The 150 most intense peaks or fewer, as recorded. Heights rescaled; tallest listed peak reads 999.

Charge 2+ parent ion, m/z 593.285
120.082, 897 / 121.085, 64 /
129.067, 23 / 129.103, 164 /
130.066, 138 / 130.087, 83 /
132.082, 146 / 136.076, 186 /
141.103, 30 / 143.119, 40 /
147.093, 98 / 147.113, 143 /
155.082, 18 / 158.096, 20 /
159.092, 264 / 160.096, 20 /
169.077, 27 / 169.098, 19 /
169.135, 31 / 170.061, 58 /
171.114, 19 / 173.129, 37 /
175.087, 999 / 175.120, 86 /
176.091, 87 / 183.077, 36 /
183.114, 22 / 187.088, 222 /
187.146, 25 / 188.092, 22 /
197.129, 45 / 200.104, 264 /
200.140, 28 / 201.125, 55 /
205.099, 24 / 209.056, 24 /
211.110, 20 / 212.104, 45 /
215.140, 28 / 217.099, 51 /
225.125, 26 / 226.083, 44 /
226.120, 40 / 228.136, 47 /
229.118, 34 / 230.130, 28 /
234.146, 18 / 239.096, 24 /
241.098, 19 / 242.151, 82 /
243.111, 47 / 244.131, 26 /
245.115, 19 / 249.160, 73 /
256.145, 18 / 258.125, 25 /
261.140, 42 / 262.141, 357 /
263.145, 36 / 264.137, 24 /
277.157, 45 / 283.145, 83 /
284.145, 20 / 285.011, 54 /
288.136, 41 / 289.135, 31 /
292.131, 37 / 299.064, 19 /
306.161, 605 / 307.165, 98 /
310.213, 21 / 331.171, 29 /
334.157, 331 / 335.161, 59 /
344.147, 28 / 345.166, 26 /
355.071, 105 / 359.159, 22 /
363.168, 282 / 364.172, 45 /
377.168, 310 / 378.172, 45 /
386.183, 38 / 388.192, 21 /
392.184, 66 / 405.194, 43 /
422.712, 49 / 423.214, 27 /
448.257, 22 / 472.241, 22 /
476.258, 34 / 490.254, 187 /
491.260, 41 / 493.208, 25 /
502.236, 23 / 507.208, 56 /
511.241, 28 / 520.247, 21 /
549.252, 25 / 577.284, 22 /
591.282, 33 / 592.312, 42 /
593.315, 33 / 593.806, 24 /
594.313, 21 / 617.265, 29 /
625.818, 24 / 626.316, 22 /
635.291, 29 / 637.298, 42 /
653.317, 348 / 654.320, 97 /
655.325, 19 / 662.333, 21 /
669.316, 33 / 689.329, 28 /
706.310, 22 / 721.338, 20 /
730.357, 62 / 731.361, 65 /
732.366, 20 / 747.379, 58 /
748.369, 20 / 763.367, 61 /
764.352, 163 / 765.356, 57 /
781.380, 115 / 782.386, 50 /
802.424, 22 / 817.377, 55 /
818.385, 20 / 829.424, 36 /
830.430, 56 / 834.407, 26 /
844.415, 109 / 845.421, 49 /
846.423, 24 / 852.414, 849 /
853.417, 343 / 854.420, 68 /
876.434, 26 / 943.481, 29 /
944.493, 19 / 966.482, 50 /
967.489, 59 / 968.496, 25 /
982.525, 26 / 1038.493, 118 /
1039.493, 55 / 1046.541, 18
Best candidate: FWAQYIDDK - 99%
Formula: C57H76N12O16
Calculated mass: 1184.5502 Da
Cleavages seen: 8 of 8
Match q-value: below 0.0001
Neutral mass: 1184.555 Da
Fragment ions: 147.113 y1+ | 262.141 y2+ | 377.168 y3+ | 490.254 y4+ | 653.317 y5+ | 781.380 y6+ | 852.414 y7+ | 1038.493 y8+ | 334.157 b2+ | 405.194 b3+ | 129.103 y1-H2O+ | 130.087 y1-NH3+ | 244.131 y2-H2O+ | 245.115 y2-NH3+ | 359.159 y3-H2O+ | 472.241 y4-H2O+ | 763.367 y6-H2O+ | 764.352 y6-NH3+ | 834.407 y7-H2O+ | 511.241 y8-NH3++ | 306.161 a2+ | 200.104 int(AQ) | 201.125 int(ID-CO) | 229.118 int(ID) | 230.130 int(WA-CO) | 249.160 int(YI-CO) | 258.125 int(WA) | 264.137 int(QY-CO) | 277.157 int(YI) | 292.131 int(QY) | 344.147 int(IDD) | 363.168 int(AQY) | 386.183 int(WAQ) | 392.184 int(YID) | 507.208 int(YIDD) | 549.252 int(WAQY) | 120.082 F immonium | 136.076 Y immonium | 159.092 W immonium | 121.085 F immonium isotope | 160.096 W immonium isotope | 263.145 y2+ isotope | 307.165 a2+ isotope | 335.161 b2+ isotope | 364.172 int(AQY) isotope | 378.172 y3+ isotope | 491.260 y4+ isotope | 654.320 y5+ isotope | 655.325 y5+ 2nd isotope | 765.356 y6-NH3+ isotope | 782.386 y6+ isotope | 853.417 y7+ isotope | 854.420 y7+ 2nd isotope | 1039.493 y8+ isotope

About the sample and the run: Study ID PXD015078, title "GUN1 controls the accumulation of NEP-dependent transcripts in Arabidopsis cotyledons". Sampled organism(s): Arabidopsis thaliana. Sample conditions: strain: Col-0; genotype: wild type; material: seedlings (cotyledons); treatment: none (no lincomycin); time: 6 days after sowing; extract: soluble protein fraction. Protein digestion was performed with trypsin. MS/MS acquired on Q Exactive.